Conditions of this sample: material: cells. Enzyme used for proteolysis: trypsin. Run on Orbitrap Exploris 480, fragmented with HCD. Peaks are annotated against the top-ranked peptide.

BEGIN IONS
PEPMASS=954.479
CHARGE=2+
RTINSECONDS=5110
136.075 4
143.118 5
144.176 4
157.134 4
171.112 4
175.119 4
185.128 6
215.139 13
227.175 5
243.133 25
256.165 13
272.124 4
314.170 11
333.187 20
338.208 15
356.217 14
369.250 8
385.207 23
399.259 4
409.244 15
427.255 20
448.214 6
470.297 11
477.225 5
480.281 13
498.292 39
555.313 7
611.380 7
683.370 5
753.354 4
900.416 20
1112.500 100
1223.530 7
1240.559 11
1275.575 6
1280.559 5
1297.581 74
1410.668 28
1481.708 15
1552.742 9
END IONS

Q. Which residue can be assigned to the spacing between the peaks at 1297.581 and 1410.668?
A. A difference of 113.087 is observed; it matches leucine or isoleucine (L/I), residue mass 113.084.

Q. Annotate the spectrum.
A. 175.119 = y1, 333.187 = y3, 448.214 = y4, 753.354 = y7, 900.416 = y8, 1112.500 = y10, 1240.559 = y11, 1297.581 = y12, 1410.668 = y13, 1481.708 = y14, 1552.742 = y15, 243.133 = b2, 356.217 = b3, 427.255 = b4, 498.292 = b5, 611.380 = b6, 1223.530 = y11-17, 1280.559 = y12-17, 338.208 = b3-18, 409.244 = b4-18, 480.281 = b5-18, 215.139 = a2, 399.259 = a4, 470.297 = a5, 143.118 = internal-IG-28, 157.134 = internal-LA-28, 171.112 = internal-IG, 185.128 = internal-LA, 227.175 = internal-IL, 256.165 = internal-LAA, 369.250 = internal-ILAA

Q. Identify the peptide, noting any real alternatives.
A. EILAAIGQPDFSAFDTGR, probability 99%

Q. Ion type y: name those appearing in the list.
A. y1, y3, y4, y7, y8, y10, y11, y12, y13, y14 and y15.